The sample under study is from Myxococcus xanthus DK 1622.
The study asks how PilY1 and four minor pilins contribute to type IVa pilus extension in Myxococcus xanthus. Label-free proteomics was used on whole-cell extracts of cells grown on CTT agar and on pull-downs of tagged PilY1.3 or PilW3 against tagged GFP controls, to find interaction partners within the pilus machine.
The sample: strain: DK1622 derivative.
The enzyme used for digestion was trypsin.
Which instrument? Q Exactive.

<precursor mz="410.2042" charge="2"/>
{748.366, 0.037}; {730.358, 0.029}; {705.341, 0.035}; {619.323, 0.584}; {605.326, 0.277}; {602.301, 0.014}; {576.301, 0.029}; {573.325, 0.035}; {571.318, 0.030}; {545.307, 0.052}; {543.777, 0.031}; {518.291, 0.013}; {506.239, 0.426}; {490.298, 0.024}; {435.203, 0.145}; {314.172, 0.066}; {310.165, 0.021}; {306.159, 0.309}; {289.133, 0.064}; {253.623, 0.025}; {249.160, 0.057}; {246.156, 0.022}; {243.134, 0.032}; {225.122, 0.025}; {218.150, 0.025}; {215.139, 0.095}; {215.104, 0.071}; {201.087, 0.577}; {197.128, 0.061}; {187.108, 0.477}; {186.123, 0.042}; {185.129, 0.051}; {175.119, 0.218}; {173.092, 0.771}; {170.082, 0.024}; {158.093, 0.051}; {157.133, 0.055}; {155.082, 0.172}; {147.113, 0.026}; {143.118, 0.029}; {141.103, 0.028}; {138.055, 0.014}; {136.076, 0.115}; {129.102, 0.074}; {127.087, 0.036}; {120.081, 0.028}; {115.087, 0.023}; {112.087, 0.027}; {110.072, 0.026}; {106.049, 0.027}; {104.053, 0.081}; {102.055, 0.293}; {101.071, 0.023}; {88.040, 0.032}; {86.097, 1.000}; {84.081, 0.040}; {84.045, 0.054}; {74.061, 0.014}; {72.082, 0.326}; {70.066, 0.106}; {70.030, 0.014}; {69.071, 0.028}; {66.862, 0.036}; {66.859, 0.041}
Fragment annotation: 175.119 = y1; 306.159 = y2; 435.203 = y3; 506.239 = y4; 253.623 = y4++; 619.323 = y5; 310.165 = y5++; 748.366 = y6; 201.087 = b2; 314.172 = b3; 158.093 = y1-NH3; 289.133 = y2-NH3; 602.301 = y5-NH3; 730.358 = y6-H2O; 173.092 = a2; 157.133 = internal LA-CO; 185.129 = internal LA; 215.139 = internal EL-CO; 225.122 = internal EL-H2O; 243.134 = internal EL; 84.045 = imm. E-H2O; 86.097 = imm. L/I; 102.055 = imm. E; 104.053 = imm. M; 112.087 = imm. R-NH3
Hits: {"AELAEMR": "firm, 99%"}
Modifications: none; Formula: C33H58N10O12S; Calculated monoisotopic mass: 818.3956 Da; Precursor error: -2.2 ppm; Explained intensity: 66%; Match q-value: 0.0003; From protein: Tyrosine--tRNA ligase (tyrS, Q1D838); Residues: 288-294; Residues the ladder does not order: none